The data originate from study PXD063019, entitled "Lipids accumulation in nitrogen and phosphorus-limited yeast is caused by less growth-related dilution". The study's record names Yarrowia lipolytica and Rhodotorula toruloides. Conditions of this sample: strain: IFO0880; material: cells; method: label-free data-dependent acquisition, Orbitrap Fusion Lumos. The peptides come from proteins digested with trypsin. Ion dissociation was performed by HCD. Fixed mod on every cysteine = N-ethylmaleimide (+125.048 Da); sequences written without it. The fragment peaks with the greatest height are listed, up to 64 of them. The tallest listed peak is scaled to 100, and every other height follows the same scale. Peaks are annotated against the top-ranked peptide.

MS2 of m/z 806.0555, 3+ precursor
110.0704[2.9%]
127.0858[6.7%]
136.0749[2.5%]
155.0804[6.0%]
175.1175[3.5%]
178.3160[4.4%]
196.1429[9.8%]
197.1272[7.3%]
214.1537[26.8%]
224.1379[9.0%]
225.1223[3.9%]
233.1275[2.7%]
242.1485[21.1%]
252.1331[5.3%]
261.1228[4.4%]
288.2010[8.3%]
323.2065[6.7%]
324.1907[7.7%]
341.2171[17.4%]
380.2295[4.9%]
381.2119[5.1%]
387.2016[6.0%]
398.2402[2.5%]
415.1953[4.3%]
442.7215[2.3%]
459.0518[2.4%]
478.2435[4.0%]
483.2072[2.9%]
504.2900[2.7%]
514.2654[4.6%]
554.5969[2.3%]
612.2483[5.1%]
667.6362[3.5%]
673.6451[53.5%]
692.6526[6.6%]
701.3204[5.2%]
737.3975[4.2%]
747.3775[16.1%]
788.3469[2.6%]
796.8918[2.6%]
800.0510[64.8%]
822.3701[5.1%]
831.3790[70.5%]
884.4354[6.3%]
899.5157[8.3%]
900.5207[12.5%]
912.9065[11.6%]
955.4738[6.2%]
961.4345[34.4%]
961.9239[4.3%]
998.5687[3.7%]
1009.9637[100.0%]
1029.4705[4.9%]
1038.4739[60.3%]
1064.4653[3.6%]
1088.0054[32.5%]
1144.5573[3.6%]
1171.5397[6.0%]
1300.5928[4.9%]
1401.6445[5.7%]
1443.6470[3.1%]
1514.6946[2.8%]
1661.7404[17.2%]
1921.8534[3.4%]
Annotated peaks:
175.1175 → y1
288.2010 → y2
747.3775 → y6
884.4354 → y7
442.7215 → y7²⁺
955.4738 → y8
478.2435 → y8²⁺
1171.5397 → y10
1300.5928 → y11
1401.6445 → y12
701.3204 → y12²⁺
1661.7404 → y14
831.3790 → y14²⁺
912.9065 → y15²⁺
1921.8534 → y16
961.4345 → y16²⁺
1009.9637 → y17²⁺
1038.4739 → y18²⁺
692.6526 → y18³⁺
1088.0054 → y19²⁺
1144.5573 → y20²⁺
242.1485 → b2
341.2171 → b3
398.2402 → b4
822.3701 → y14-H2O²⁺
1029.4705 → y18-H2O²⁺
224.1379 → b2-H2O
225.1223 → b2-NH3
323.2065 → b3-H2O
324.1907 → b3-NH3
380.2295 → b4-H2O
381.2119 → b4-NH3
737.3975 → b7-H2O
1514.6946 → b14-H2O
214.1537 → a2
800.0510 → precursor-H2O³⁺
127.0858 → internal GP-CO
155.0804 → internal GP
233.1275 → internal PY-CO
252.1331 → internal GPP
261.1228 → internal PY
415.1953 → internal GPPY
110.0704 → H immonium
136.0749 → Y immonium
Best match: QLVGPPYPYTETDAHGWSELR
Estimated confidence: 99%
Other possibilities: none
Formula: C110H158N28O34
Matched intensity: 81%
Bond coverage: 15 of 20
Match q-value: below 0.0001
Measured neutral mass: 2415.145 Da
Specificity: one end was not made by the enzyme
Stretches of unproven order: P8-Y9, T12-D13, G16-E19